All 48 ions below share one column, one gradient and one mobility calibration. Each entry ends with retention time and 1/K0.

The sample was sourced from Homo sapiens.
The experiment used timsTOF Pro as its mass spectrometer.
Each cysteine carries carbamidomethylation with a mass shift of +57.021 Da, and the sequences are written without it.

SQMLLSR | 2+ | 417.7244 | 30.4 min | 0.783
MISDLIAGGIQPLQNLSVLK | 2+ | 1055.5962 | 101.6 min | 1.227
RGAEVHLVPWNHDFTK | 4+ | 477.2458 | 45.7 min | 0.832
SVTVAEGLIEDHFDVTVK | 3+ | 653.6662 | 73.6 min | 0.884
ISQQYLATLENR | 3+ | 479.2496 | 51.8 min | 0.769
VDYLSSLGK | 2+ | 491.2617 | 51.3 min | 0.830
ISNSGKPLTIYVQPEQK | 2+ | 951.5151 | 43.2 min | 1.152
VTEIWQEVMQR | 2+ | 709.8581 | 69.4 min | 0.990
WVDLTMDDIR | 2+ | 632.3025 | 69.3 min | 0.945
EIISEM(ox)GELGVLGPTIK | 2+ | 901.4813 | 72.6 min | 1.122
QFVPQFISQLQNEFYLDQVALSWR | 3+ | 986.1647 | 110.4 min | 1.124
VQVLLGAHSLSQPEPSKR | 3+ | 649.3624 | 40.7 min | 0.938
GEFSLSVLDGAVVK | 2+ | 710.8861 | 78.5 min | 1.015
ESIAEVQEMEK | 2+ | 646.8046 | 41.3 min | 0.937
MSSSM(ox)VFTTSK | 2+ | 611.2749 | 31.4 min | 0.902
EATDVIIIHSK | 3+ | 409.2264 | 37.7 min | 0.768
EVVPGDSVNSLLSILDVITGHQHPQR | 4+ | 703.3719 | 105.1 min | 0.915
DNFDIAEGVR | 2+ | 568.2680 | 50.5 min | 0.867
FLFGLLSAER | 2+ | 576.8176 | 84.5 min | 0.905
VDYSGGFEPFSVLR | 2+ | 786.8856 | 81.7 min | 1.028
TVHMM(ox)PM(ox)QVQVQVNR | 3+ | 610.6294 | 36.7 min | 0.830
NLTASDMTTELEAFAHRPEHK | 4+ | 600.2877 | 63.3 min | 0.867
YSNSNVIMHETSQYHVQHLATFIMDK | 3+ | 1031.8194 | 64.4 min | 1.080
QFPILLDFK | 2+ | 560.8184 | 86.4 min | 0.875
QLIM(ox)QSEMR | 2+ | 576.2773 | 30.3 min | 0.892
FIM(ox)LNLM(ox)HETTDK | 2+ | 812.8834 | 49.4 min | 1.067
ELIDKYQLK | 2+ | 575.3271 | 39.3 min | 0.922
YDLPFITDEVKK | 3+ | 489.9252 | 65.4 min | 0.817
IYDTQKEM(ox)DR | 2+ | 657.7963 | 14.4 min | 0.925
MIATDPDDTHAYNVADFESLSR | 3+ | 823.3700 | 67.2 min | 0.954
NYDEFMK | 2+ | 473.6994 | 38.1 min | 0.838
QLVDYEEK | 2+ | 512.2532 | 31.1 min | 0.872
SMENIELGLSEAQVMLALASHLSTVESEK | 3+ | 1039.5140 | 108.0 min | 1.201
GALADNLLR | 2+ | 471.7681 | 48.2 min | 0.835
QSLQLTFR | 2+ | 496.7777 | 49.9 min | 0.833
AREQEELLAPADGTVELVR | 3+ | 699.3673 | 61.6 min | 1.001
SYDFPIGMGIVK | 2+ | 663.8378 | 77.5 min | 0.963
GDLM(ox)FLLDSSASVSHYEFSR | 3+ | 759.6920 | 80.0 min | 0.940
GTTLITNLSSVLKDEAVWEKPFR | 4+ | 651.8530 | 92.0 min | 0.905
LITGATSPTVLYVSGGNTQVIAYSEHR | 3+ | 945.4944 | 68.7 min | 1.139
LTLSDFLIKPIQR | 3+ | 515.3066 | 81.9 min | 0.825
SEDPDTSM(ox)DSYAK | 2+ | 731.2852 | 22.7 min | 0.963
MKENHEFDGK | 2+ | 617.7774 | 3.5 min | 0.880
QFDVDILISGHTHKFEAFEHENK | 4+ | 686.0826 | 62.4 min | 0.925
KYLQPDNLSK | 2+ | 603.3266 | 26.3 min | 0.922
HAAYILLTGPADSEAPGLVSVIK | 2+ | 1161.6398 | 81.5 min | 1.299
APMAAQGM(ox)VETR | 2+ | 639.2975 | 24.6 min | 0.930
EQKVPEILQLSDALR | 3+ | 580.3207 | 73.0 min | 0.820